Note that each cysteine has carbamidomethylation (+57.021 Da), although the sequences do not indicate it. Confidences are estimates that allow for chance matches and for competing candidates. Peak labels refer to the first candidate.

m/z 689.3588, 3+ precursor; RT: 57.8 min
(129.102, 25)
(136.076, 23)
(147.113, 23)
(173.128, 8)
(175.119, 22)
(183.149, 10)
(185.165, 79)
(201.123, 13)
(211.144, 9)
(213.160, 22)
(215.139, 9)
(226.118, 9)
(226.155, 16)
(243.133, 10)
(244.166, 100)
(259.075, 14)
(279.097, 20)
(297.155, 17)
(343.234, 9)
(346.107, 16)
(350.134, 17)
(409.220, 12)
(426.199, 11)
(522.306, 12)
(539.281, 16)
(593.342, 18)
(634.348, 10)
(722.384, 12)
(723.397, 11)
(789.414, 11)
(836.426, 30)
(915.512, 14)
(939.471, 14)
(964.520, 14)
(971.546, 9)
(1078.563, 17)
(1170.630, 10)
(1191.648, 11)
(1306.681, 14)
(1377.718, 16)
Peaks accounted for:
175.119	y1 +R
409.220	y3 +AY
522.306	y4 +L
593.342	y5 +A
722.384	y6 +E
836.426	y7 +N
964.520	y8 +K
1078.563	y9 +N
1191.648	y10 +L
1306.681	y11 +D
1377.718	y12 +A
789.414	y14++ +SL
213.160	b2 +VI
185.165	a2
173.128	SL-CO internal
201.123	SL internal
215.139	IE-CO internal
243.133	IE internal
136.076	immonium Y
Candidate: VIEM[Oxidation]SLADLNKNEALAYR
P(correct): 99%
Next best: none found
PTMs: oxidation on M4
Intensity explained: 48%
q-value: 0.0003
Measured neutral mass: 2065.055 Da
Order not shown by the fragments: V1-I2, E3-M4, S5-L6, A16-Y17

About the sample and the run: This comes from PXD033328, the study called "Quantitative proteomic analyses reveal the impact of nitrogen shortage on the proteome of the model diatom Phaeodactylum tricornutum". The sample comes from Phaeodactylum tricornutum. Recorded for this sample: strain: Pt1 CCMP2561; material: cells; time: 7 days. For digestion, trypsin was used. Mass spectrometer: Q Exactive HF. Fragmentation method: HCD.